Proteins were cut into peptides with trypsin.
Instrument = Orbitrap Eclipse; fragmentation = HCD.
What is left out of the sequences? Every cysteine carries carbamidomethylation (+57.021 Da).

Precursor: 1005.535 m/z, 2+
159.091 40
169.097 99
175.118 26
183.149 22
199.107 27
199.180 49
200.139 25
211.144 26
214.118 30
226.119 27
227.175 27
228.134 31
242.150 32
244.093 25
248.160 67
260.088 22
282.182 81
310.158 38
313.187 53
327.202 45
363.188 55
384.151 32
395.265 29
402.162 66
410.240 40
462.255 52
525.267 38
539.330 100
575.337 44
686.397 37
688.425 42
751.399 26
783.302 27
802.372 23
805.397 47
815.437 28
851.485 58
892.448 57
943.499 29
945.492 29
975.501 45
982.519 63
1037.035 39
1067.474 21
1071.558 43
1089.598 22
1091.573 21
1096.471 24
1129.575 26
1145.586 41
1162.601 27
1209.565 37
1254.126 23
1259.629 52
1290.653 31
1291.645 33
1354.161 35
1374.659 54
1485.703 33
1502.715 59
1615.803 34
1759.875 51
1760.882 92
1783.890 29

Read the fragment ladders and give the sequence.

Precursor neutral mass is 2009.055 Da (m/z 1005.535, charge state 2+).

y ions: C-terminus first, starting mass water plus a proton (19.018):
y2 248.160: +229.142 = a gap that could be K + T
y3 363.188: +115.028 = D
y4 462.255: +99.067 = V
y5 575.337: +113.082 = L/I
y6 688.425: +113.088 = L/I
y7 851.485: +163.060 = Y
y8 982.519: +131.034 = M
y9 1145.586: +163.067 = Y
y10 1259.629: +114.043 = N
y11 1374.659: +115.030 = D
y12 1502.715: +128.056 = Q
y13 1615.803: +113.088 = L/I
y15 1783.890: +168.087 = a gap that could be A + P
End of the y ladder to MH+: 226.17 = perhaps L/I + L/I

b ions: N-terminus first, starting mass one proton (1.007):
b2 227.175: +226.168 = perhaps L/I + L/I
b4 395.265: +168.090 = a gap that could be A + P

Reading, N- to C-terminus: <gap 226.168><gap 168.090>LQDNYMYLLVD<gap 229.142> (unresolved stretches are given as masses). L stands for leucine or isoleucine, which have the same mass.

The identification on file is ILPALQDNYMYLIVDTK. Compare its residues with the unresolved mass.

- IL: calculated 226.168, observed 226.168
- PA: calculated 168.090, observed 168.090
- TK: calculated 229.143, observed 229.142
Whole peptide: calculated 2009.054 Da, measured 2009.055.

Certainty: 0.99
Assignments: 199.180 a2, 227.175 b2, 248.160 y2, 282.182 internal LPA, 313.187 internal ALQ, 363.188 y3, 395.265 b4, 410.240 internal PALQ, 462.255 y4, 525.267 internal PALQD, 575.337 y5, 688.425 y6, 851.485 y7, 892.448 y15²⁺, 982.519 y8, 1145.586 y9, 1259.629 y10, 1374.659 y11, 1485.703 y12-NH3, 1502.715 y12, 1615.803 y13, 1783.890 y15